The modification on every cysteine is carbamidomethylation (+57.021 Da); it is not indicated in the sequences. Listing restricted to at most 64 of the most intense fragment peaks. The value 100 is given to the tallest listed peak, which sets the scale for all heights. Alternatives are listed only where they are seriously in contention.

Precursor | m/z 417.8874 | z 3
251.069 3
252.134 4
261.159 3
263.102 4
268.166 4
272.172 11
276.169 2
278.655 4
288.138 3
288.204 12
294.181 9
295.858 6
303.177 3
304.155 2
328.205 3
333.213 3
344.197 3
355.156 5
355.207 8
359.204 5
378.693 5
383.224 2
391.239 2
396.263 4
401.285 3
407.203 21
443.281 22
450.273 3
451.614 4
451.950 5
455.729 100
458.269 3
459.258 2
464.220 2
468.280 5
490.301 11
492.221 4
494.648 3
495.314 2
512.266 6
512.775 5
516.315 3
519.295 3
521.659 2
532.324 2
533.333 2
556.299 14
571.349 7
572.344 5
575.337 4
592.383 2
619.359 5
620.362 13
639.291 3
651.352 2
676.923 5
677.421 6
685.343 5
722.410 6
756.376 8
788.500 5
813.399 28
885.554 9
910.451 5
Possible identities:
1. DIIPGAEHFPR | 99%
Modifications: none
Chemical formula: C57H86N16O16
Theoretical neutral mass: 1250.6408 Da
Mass error: -0.3 ppm
Intensity explained: 47%
Backbone bonds with an ion: 6 of 10
From protein: Phosphoribosylformylglycinamidine synthase (purL, Q1D9V4)
Species: Myxococcus xanthus
Observed mass: 1250.640 Da
Stretches of unproven order: D1-I3, H8-F9, P10-R11
Marked peaks: y8++ at 455.729, y7+ at 813.399, y7++ at 407.203, y4+ at 556.299, y2+ at 272.172, y6+ at 756.376, y5+ at 685.343, y6++ at 378.693, y8+ at 910.451, internal PGAEH at 492.221, internal IPG at 268.166, y4++ at 278.655, internal PGAEHF at 639.291, y8+++ at 304.155

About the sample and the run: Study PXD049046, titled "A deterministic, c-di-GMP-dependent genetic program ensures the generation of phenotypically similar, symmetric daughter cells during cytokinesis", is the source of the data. Sample species: Myxococcus xanthus. The study asks how the diguanylate cyclase DmxA is recruited to the cell division site in Myxococcus xanthus and how its cytokinesis-timed c-di-GMP burst yields phenotypically similar daughter cells. Proximity labelling with miniTurbo-tagged baits (DmxA, FtsK) versus an sfGFP-miniTurbo control was used in cephalexin-treated cells to find divisome partners. Sample conditions: material: cells; treatment: biotin 100 µM and cephalexin 35 µg/ml; time: 4 h; medium: 1% CTT liquid medium; extract: streptavidin enrichment of biotinylated proteins, on-bead tryptic digest. Proteins were proteolysed with trypsin. The fragmentation method was HCD, and the measurements were made on Orbitrap Exploris 480.